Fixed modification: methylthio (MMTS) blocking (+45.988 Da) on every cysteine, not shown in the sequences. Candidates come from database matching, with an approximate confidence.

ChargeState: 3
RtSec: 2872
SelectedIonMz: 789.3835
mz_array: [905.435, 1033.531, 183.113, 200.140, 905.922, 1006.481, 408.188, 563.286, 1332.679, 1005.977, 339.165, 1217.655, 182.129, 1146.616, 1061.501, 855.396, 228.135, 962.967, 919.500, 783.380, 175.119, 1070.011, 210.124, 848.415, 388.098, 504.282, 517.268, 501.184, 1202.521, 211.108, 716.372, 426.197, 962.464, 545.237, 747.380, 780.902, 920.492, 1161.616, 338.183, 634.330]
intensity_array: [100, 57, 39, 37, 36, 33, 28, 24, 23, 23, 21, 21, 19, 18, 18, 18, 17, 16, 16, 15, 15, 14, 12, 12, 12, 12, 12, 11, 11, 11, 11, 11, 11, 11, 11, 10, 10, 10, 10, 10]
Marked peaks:
175.119  y(1) +R
504.282  y(4) +SLE
848.415  y(7) +TNE
905.435  y(8) +G
1033.531  y(9) +K
517.268  y(9)^2
1146.616  y(10) +L
1217.655  y(11) +A
1332.679  y(12) +D
716.372  y(13)^2 +V
780.902  y(14)^2 +E
855.396  y(15)^2 +C
905.922  y(16)^2 +T
962.464  y(17)^2 +L
1005.977  y(18)^2 +S
1070.011  y(19)^2 +Q
228.135  b(2) +QV
1061.501  y(19)-NH3^2
210.124  b(2)-H2O
211.108  b(2)-NH3
338.183  b(3)-H2O
339.165  b(3)-NH3
426.197  b(4)-NH3
1202.521  b(11)-H2O
200.140  a(2)
783.380  prec-H2O^3
962.967  y(17)^2 M+1
1006.481  y(18)^2 M+1
First choice: QVQSLTCEVDALKGTNESLER, 0.99
Modifications: only the fixed ones
Chemical formula: C96H164N28O37S2
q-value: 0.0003
Taxon: Mus musculus
Stretches of unproven order: Q1-V2, T15-E17, S18-E20

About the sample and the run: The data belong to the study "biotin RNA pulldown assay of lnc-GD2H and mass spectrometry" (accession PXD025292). The sample originates from Mus musculus. Sample details: strain: C2C12; material: myoblast cell protein extract; treatment: biotinylated lnc-GD2H RNA pulldown; extract: streptavidin RNA pulldown, excised gel band. The protease used was trypsin. The instrument in this experiment was Q Exactive.